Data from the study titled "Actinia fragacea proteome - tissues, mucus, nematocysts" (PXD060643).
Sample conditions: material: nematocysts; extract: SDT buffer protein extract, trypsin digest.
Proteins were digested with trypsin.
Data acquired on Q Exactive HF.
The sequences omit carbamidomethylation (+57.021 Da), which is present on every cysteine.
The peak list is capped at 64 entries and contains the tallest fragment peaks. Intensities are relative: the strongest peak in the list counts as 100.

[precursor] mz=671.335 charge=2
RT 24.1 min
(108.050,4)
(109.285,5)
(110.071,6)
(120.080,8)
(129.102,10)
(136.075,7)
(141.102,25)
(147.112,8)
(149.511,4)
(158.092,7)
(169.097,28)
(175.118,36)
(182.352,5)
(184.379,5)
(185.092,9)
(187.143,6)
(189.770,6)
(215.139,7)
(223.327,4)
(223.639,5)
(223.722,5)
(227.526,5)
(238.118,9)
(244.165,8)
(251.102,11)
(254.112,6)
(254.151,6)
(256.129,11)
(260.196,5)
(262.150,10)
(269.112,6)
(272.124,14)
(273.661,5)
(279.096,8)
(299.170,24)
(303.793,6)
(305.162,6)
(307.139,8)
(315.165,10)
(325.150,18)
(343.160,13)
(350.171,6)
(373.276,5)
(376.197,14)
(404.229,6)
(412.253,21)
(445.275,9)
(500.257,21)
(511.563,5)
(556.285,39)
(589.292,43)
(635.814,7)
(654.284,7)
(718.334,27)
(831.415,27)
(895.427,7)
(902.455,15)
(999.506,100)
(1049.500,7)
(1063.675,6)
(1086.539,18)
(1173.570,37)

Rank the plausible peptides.
APSSPAIEPTESR
Match probability: 99%

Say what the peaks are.
141.102 [a2], 158.092 [y1-NH3], 169.097 [b2], 175.118 [y1], 185.092 [internal-PS], 238.118 [b3-H2O], 254.112 [internal-PSS-H2O], 256.129 [b3], 262.150 [y2], 272.124 [internal-PSS], 315.165 [a4], 325.150 [b4-H2O], 343.160 [b4], 500.257 [y9^2], 589.292 [y5], 635.814 [y12^2], 718.334 [y6], 831.415 [y7], 902.455 [y8], 999.506 [y9], 1086.539 [y10], 1173.570 [y11]

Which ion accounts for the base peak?
m/z 999.506 represents y9, namely the last 9 residues (PAIEPTESR), charge 1+.

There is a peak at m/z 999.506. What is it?
At m/z 999.506 the ion is y9, which denotes the last 9 residues (PAIEPTESR), charge 1+.

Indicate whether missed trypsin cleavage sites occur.
Count: 0.

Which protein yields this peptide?
Uncharacterized protein LOC116294100 (LOC116294100, A0A6P8HY04, Actinia tenebrosa), residues 38 to 50.